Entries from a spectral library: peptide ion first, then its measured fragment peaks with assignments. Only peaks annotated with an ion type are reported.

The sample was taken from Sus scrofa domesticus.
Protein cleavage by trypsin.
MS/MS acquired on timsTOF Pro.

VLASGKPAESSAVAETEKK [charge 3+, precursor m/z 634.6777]
275.207 14 y2
505.271 11 b11-H2O^2
549.791 11 b12^2
556.343 11 b6
705.376 92 y6
766.408 30 y15^2
804.441 19 y7
875.471 30 y8
893.482 17 y18-NH3^2
962.518 11 y9
1098.590 15 b12
1346.692 11 y13
1618.830 27 y16
1689.860 100 y17
1802.946 27 y18
Probability correct: 0.99

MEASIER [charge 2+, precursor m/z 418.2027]
233.097 3 a2
261.092 4 b2
304.160 4 y2
504.276 23 y4
575.314 100 y5
704.356 66 y6
Probability correct: 0.99